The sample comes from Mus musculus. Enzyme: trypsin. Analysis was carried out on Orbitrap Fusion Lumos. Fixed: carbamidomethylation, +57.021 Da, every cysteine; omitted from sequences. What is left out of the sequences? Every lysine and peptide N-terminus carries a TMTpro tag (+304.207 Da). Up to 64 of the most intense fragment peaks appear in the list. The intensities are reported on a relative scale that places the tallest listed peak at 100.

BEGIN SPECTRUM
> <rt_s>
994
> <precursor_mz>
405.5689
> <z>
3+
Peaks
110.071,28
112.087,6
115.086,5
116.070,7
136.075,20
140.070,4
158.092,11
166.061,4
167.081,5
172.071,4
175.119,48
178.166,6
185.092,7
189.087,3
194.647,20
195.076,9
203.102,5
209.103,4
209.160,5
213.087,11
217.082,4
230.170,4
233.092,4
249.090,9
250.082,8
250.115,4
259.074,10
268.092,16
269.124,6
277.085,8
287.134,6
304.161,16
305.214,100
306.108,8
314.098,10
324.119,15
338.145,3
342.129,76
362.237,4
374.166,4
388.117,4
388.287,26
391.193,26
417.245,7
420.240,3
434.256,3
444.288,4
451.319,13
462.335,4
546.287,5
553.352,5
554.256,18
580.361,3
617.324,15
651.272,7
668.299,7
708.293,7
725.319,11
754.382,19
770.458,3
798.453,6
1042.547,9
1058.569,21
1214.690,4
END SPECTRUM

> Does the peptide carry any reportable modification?
No, nothing to report.

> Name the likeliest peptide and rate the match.
RHAELER
Confidence: 99%

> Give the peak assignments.
175.12 [y1+], 304.16 [y2+], 417.25 [y3+], 546.29 [y4+], 617.32 [y5+], 754.38 [y6+], 798.45 [b4+], 158.09 [y1-NH3+], 287.13 [y2-NH3+], 580.36 [b2-H2O+], 770.46 [a4+], 1214.69 [p+], 338.15 [internal-HAE], 110.07 [imm. H], 112.09 [imm. R-NH3], 305.21 [intact tag]

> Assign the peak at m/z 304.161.
Identity of m/z 304.161: y2+ - the last 2 residues (ER), charge 1+.